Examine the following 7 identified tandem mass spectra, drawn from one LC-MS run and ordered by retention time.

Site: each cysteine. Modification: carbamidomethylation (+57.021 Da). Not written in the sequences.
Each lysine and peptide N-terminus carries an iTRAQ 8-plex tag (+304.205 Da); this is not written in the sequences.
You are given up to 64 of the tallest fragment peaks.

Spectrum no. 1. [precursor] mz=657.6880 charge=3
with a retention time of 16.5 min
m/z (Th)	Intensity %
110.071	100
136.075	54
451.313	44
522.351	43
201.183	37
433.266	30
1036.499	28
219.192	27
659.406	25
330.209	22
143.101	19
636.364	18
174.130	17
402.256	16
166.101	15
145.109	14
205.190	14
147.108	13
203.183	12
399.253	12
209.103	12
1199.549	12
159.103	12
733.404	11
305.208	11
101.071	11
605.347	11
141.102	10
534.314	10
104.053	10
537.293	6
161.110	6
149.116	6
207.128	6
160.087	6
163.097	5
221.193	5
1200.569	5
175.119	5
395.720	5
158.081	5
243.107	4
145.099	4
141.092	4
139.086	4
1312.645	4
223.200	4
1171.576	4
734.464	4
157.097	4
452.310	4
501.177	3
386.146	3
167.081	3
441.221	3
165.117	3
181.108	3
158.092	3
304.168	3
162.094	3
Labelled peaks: 451.313 y1; 522.351 y2; 659.406 y3; 330.209 y3^2; 433.266 b1; 534.314 b2; 605.347 b3; 733.404 b4; 1036.499 b7; 1199.549 b8; 1312.645 b9; 181.108 internal HA-CO; 209.103 internal HA; 101.071 Imm-Q; 104.053 Imm-M; 110.071 Imm-H; 136.075 Imm-Y; 305.208 intact tag
Match: QTAQGMDYLHAK
Posterior probability: 99%
Intensity explained: 55%; Residues the ladder does not order: G5-D7

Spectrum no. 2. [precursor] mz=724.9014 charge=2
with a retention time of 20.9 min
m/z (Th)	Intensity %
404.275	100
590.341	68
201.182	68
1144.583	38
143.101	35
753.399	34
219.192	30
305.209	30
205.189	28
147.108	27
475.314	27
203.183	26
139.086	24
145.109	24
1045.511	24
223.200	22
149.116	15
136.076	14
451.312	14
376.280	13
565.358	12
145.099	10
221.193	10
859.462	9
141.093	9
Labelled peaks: 451.312 y1; 565.358 y2; 859.462 y4; 1045.511 y6; 404.275 b1; 475.314 b2; 590.341 b3; 753.399 b4; 376.280 a1; 136.076 Imm-Y; 305.209 intact tag
Match: VADYMNK
Posterior probability: 99%
Intensity explained: 48%; Residues the ladder does not order: none

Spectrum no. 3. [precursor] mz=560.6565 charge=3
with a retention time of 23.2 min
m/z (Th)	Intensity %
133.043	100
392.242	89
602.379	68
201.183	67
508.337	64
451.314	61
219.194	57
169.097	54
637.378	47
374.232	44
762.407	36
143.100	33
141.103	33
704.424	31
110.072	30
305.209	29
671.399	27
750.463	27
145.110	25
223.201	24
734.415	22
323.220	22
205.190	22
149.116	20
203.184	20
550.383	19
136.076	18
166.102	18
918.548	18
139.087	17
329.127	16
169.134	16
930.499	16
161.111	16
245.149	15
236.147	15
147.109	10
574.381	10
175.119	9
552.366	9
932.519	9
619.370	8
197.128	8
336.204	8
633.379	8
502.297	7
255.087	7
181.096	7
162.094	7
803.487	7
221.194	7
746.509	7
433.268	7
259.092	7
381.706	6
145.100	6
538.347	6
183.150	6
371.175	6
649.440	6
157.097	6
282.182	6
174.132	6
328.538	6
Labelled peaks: 451.314 y1; 508.337 y2; 637.378 y3; 750.463 y4; 918.548 y6; 392.242 b1; 602.379 b3; 762.407 b4; 930.499 b6; 619.370 y3-H2O; 803.487 y5-H2O; 574.381 a3; 734.415 a4; 282.182 internal PAL; 329.127 internal CPA; 371.175 internal PIC; 133.043 Imm-C(cam); 305.209 intact tag
Match: SPICPALEGK
Posterior probability: 99%
Intensity explained: 44%; From protein: NAD-dependent protein deacetylase sirtuin-5 (sirt5, A0A7H0XMB4); Taxon: Ctenopharyngodon idella; Residues the ladder does not order: P2-I3, P5-A6

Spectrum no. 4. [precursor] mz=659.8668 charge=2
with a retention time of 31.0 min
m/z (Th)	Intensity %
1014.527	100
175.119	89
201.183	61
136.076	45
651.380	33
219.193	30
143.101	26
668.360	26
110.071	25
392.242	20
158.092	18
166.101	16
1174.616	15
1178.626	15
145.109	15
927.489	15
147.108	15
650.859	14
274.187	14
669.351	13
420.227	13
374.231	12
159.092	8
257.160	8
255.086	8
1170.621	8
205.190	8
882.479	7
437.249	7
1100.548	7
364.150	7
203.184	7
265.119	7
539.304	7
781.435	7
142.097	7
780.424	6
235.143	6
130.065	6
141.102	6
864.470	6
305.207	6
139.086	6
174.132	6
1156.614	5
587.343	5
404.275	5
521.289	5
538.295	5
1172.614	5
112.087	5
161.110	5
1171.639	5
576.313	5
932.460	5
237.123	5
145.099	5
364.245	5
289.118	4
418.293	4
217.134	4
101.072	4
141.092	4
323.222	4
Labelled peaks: 175.119 y1; 274.187 y2; 437.249 y3; 538.295 y4; 651.380 y5; 780.424 y6; 539.304 b2; 668.360 b3; 781.435 b4; 882.479 b5; 158.092 y1-NH3; 257.160 y2-NH3; 420.227 y3-NH3; 864.470 b5-H2O; 650.859 precursor-H2O^2; 112.087 Imm-R-NH3; 136.076 Imm-Y
Match: AYEITYVR
Posterior probability: 99%
Intensity explained: 35%; Residues the ladder does not order: A1-Y2

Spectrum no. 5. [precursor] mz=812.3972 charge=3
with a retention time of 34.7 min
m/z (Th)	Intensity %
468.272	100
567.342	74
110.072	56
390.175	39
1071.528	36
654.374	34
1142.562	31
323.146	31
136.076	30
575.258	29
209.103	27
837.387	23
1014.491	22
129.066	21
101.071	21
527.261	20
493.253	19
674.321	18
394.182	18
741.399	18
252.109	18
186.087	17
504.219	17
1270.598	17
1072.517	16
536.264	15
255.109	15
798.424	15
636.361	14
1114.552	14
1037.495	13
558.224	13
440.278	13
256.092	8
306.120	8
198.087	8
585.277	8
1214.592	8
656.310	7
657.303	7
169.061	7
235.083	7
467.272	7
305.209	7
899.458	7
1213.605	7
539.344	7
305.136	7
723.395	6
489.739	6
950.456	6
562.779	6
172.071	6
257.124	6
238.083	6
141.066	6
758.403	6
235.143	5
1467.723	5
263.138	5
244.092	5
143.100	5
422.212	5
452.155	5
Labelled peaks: 390.175 y3; 504.219 y4; 575.258 y5; 674.321 y6; 837.387 y7; 950.456 y8; 1037.495 y9; 468.272 b1; 567.342 b2; 654.374 b3; 741.399 b4; 798.424 b5; 899.458 b6; 1014.491 b7; 1071.528 b8; 1142.562 b9; 1213.605 b10; 1270.598 b11; 558.224 y5-NH3; 657.303 y6-NH3; 636.361 b3-H2O; 723.395 b4-H2O; 1467.723 b13-H2O; 440.278 a1; 539.344 a2; 129.066 internal GA; 186.087 internal GQ; 209.103 internal HA; 235.143 internal YV-CO; 244.092 internal DGA; 252.109 internal NH; 257.124 internal AGQ; 263.138 internal YV; 323.146 internal ANH; 394.182 internal ANHA; 422.212 internal VANH; 101.071 Imm-Q; 110.072 Imm-H; 136.076 Imm-Y; 305.209 intact tag
Match: YVSSGTDGAAGQSLYVANHAY
Posterior probability: 99%
Intensity explained: 79%; From protein: Fructose-bisphosphate aldolase (A0A162BDC4); Taxon: Ctenopharyngodon idella; Residues the ladder does not order: H19-Y21

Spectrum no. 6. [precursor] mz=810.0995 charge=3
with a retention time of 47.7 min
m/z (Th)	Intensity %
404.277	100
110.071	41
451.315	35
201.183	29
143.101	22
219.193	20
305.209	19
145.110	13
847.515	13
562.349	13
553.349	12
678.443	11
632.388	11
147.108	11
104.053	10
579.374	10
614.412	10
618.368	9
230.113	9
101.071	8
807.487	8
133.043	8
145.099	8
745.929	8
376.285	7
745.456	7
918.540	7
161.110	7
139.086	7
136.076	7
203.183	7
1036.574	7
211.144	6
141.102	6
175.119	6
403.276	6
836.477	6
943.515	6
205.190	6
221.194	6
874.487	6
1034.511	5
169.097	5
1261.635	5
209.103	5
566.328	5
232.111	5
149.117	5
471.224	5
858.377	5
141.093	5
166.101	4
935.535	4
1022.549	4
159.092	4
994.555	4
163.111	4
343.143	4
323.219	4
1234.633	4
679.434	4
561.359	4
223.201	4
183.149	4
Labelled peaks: 451.315 y1; 579.374 y2; 678.443 y3; 807.487 y4; 935.535 y5; 1036.574 y6; 404.277 b1; 614.412 b3; 745.456 b4; 874.487 b5; 1034.511 b6; 1261.635 b8; 561.359 y2-H2O; 562.349 y2-NH3; 376.285 a1; 471.224 internal PLME; 101.071 Imm-Q; 104.053 Imm-M; 133.043 Imm-C(cam); 305.209 intact tag
Match: VPLMECVQMTQEVQK
Posterior probability: 99%
Intensity explained: 44%; From protein: ATP-dependent 6-phosphofructokinase (pfkpb, A0AA96HD48); Taxon: Ctenopharyngodon idella; Residues the ladder does not order: P2-L3, V7-Q8

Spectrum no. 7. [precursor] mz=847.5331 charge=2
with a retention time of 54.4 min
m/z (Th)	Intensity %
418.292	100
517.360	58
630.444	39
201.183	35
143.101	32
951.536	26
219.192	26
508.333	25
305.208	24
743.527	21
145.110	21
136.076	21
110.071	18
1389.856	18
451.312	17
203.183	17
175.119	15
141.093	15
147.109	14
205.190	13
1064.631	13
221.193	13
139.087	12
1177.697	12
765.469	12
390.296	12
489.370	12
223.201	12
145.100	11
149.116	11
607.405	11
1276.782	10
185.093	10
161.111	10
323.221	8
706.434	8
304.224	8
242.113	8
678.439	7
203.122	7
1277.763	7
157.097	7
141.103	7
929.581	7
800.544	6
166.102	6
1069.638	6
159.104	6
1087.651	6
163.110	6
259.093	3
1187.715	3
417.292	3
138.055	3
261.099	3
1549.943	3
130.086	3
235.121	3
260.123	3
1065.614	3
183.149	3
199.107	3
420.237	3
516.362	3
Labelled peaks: 451.312 y1; 508.333 y2; 607.405 y3; 678.439 y4; 765.469 y5; 951.536 y7; 1064.631 y8; 1177.697 y9; 1276.782 y10; 418.292 b1; 517.360 b2; 630.444 b3; 743.527 b4; 800.544 b5; 929.581 b6; 1087.651 b8; 1069.638 b8-H2O; 390.296 a1; 489.370 a2; 157.097 internal VG; 305.208 intact tag
Match: LVLLGESAVGK
Posterior probability: 99%
Intensity explained: 50%; From protein: small monomeric GTPase (RAB5, A0A2H5AC57); Taxon: Ctenopharyngodon idella; Residues the ladder does not order: none

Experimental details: The enzyme used for digestion was trypsin. MS used: Q Exactive.